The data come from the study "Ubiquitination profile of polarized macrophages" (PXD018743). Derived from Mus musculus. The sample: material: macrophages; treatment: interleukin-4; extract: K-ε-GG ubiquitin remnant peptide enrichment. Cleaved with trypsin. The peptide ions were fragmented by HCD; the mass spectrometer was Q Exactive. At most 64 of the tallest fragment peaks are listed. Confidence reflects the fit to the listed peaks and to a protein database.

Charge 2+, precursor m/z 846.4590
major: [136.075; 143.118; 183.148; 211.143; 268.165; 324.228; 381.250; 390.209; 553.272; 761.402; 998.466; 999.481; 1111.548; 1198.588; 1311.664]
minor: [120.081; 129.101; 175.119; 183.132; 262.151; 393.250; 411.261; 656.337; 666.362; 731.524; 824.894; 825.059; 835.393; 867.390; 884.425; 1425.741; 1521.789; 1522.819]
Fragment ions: 175.119 -> y1 +R, 262.151 -> y2 +S, 390.209 -> y3 +Q, 553.272 -> y4 +Y, 666.362 -> y5 +L, 884.425 -> y6 +W(diox), 998.466 -> y7 +N, 1111.548 -> y8 +L, 1198.588 -> y9 +S, 1311.664 -> y10 +L, 656.337 -> y10(2+), 1521.789 -> y12 +PI, 761.402 -> y12(2+), 268.165 -> b3 +GIP, 381.250 -> b4 +I, 867.390 -> y6-NH3, 143.118 -> a2, 183.148 -> int IP-CO, 211.143 -> int IP, 324.228 -> int IPI, 411.261 -> int PILS, 136.075 -> imm(Y)
Interpretation: GIPILSLNW(diox)LYQSR
Estimated confidence: probable, 90%
Calculated mass: 1690.9043 Da | Bonds covered: 12 of 13 | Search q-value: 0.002 | Source protein: Mediator of DNA damage checkpoint protein 1 (Mdc1, Q5PSV9) | Protein positions: 1562-1575 | Protein's organism: Mus musculus | Observed mass: 1690.903 Da | Stretches of unproven order: G1-I2